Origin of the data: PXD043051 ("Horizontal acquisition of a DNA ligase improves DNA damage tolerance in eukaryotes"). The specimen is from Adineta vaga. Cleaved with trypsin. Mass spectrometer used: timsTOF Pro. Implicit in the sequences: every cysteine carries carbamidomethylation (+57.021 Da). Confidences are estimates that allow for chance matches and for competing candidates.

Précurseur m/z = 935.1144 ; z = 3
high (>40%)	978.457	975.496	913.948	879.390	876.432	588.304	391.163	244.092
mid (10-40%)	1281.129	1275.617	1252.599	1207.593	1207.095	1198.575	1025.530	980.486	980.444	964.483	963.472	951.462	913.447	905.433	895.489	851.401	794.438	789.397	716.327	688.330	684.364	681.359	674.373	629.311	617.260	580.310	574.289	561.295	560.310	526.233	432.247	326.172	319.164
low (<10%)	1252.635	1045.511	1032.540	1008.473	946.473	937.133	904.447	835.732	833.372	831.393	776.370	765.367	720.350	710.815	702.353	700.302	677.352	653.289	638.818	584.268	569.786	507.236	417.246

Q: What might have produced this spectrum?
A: DQFPEVYVPTVFENYVSDIEIDGK
Confidence in the match: 99%

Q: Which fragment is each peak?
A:
y3 +DGK 319.164
y4 +I 432.247
y5 +E 561.295
y6 +I 674.373
y7 +D 789.397
y8 +S 876.432
y9 +V 975.496
y10(2+) +Y 569.786
y11 +N 1252.599
y16(2+) 913.447
y21(2+) 1207.095
b2 +DQ 244.092
b3 +F 391.163
b5 +PE 617.260
b6 +V 716.327
b7 +Y 879.390
b8 +V 978.457
b11 +PTV 1275.617
y16-H2O(2+) 904.447
y21-NH3(2+) 1198.575
a6 688.330
internal PEV 326.172
internal PTVFE 574.289
internal PEVYV 588.304
y16(2+) 13C 913.948
y21(2+) 13C 1207.593

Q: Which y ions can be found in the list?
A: y3, y4, y5, y6, y7, y8, y9, y10, y11, y16 and y21.

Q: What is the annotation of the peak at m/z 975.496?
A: The peak at m/z 975.496 is the ion y9, which here means the last 9 residues (VSDIEIDGK), charge 1+.

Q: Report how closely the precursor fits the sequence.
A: The mass error is -2.2 ppm, as the calculated m/z is 935.1165.